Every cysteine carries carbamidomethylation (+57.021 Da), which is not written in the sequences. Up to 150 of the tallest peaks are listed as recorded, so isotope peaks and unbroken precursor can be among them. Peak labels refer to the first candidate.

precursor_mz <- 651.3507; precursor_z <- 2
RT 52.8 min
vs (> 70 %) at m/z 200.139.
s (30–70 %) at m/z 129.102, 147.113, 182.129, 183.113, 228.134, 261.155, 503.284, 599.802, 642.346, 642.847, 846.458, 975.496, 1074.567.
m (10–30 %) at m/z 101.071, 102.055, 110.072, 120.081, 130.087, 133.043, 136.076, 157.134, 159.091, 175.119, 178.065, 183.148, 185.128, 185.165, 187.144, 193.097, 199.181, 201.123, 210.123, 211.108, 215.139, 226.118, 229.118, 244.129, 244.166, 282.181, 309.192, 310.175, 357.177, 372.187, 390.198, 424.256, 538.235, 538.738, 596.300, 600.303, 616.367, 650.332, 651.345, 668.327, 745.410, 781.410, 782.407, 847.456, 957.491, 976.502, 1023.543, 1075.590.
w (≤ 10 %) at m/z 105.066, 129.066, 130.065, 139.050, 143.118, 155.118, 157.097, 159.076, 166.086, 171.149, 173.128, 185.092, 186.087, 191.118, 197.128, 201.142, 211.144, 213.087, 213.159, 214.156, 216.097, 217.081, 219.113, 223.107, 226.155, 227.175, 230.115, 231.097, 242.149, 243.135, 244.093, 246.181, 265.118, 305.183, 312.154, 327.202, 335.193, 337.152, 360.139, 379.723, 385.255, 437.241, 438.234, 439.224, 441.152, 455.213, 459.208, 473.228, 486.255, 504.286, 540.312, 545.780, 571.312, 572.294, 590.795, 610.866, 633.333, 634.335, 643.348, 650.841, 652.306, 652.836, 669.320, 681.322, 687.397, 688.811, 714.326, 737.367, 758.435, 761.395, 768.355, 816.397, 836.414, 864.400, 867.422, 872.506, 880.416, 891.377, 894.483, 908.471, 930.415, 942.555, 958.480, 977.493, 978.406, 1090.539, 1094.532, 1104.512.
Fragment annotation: 147.113 (y1), 261.155 (y2), 390.198 (y3), 503.284 (y4), 616.367 (y5), 745.410 (y6), 846.458 (y7), 975.496 (y8), 1074.567 (y9), 228.134 (b2), 327.202 (b3), 129.102 (y1-H2O), 130.087 (y1-NH3), 244.129 (y2-NH3), 372.187 (y3-H2O), 486.255 (y4-NH3), 957.491 (y8-H2O), 958.480 (y8-NH3), 210.123 (b2-H2O), 211.108 (b2-NH3), 309.192 (b3-H2O), 310.175 (b3-NH3), 438.234 (b4-H2O), 668.327 (b6-H2O), 781.410 (b7-H2O), 1023.543 (b9-H2O), 101.071 (a1), 200.139 (a2), 642.346 (p-H2O++), 199.181 (int(IL-CO)), 201.123 (int(VE-CO)), 213.087 (int(ET-H2O)), 215.139 (int(EI-CO)), 216.097 (int(EN-CO)), 227.175 (int(IL)), 229.118 (int(VE)), 231.097 (int(ET)), 243.135 (int(EI)), 244.093 (int(EN)), 357.177 (int(LEN)), 360.139 (int(ETE)), 459.208 (int(VETE)), 102.055 (imm(E)), 201.142 (a2 isotope), 504.286 (y4 isotope), 642.847 (p-H2O++ isotope), 643.348 (p-H2O++ 2nd isotope), 782.407 (b7-H2O isotope), 847.456 (y7 isotope), 976.502 (y8 isotope)
Best candidate: QVVETEILENK
Reliability: 99%
Next best: none found
Modified residues: none | Monoisotopic mass: 1300.6874 Da | Precursor mass error: -0.5 ppm | Explained intensity: 52% | Bonds covered: 9 of 10 | Protein: Uncharacterized protein (GL50803_0016367, A8BMR5) | Location: 292-302

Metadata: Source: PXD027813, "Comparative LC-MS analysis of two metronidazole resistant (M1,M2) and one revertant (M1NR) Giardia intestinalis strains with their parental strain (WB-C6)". The sample material stems from Giardia lamblia ATCC 50803. Recorded for this sample: material: trophozoite cells; medium: TYI-S-33; strain: WB-C6; genotype: parental, metronidazole sensitive. Digestion: trypsin. Instrument and fragmentation method: Q Exactive Plus, HCD.